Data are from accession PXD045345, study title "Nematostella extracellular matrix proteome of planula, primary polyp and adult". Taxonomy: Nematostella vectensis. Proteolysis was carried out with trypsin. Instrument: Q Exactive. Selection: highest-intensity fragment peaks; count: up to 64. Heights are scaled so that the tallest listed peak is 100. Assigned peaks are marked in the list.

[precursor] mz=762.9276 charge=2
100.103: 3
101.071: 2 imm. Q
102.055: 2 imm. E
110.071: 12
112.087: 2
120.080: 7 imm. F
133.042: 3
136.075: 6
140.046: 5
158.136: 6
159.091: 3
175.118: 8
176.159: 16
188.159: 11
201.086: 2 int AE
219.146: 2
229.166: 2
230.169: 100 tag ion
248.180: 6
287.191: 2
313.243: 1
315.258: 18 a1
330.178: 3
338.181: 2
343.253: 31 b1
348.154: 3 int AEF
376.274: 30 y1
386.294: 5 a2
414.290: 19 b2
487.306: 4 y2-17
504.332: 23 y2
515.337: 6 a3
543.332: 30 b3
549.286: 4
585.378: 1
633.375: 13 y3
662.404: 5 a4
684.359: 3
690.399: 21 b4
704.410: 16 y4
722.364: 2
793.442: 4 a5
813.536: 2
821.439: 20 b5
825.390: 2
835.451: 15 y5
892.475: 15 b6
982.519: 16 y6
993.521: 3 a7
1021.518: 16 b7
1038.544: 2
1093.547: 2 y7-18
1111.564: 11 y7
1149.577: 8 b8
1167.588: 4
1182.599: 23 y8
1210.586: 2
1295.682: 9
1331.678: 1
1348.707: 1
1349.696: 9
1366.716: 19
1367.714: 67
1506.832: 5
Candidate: (+229.16)-LAEFMAEQK(+229.16) (confidence 99%)
Modified residues: a TMT 6/10/11-plex tag on the N-terminus and a TMT 6/10/11-plex tag on K9; Elemental formula: C63[13C]8H115N13[15N]2O19S; Precursor error: -1.1 ppm; Bond coverage: 8 of 8; Organism: Nematostella vectensis; Observed mass: 1523.841 Da; Order not fixed by the main ion series: none